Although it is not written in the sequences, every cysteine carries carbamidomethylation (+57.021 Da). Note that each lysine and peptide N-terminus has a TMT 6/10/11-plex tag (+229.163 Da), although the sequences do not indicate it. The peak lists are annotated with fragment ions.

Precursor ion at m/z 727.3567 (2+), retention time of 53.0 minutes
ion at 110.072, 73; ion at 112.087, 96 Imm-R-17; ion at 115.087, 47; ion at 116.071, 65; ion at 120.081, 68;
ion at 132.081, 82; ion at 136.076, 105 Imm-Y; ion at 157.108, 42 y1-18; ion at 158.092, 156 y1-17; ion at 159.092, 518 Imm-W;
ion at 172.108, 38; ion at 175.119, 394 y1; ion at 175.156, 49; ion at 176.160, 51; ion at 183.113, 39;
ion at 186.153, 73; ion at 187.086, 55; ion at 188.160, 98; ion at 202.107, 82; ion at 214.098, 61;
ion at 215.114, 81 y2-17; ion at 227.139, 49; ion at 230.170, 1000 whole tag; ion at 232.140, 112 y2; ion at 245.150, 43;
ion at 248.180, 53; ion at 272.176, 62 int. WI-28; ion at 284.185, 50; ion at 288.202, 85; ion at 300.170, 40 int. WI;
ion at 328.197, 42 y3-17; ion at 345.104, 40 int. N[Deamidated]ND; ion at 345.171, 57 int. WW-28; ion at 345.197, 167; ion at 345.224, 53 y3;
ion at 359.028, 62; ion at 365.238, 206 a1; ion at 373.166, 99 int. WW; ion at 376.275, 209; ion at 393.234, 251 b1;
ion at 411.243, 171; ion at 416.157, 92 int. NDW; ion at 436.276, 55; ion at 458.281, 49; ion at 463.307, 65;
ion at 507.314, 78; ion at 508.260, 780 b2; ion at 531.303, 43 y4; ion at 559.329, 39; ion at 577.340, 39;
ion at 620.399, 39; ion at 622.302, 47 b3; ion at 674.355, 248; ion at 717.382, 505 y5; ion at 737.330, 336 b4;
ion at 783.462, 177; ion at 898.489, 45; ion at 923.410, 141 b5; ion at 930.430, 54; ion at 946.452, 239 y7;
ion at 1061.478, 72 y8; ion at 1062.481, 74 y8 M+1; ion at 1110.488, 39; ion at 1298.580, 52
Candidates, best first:
* YN[Deamidated]NDWWIGR (99%)
PTMs: deamidation on N2
Molecular formula: C65[13C]4H93N16[15N]O18
Mass error: -0.0 ppm
Explained intensity: 67%
Precursor neutral mass: 1452.699 Da

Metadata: Taxonomy: Mus musculus. Sample details: strain: C57BL/6 background; material: tibialis anterior muscle; health: mixed: healthy and Duchenne muscular dystrophy models; time: 16 weeks of age; multiplexed genotypes: wild type, mdx, mdx52 (3 mice each); fraction: IEF fraction 10. The proteins were cleaved with trypsin. Run on Q Exactive, fragmented with HCD.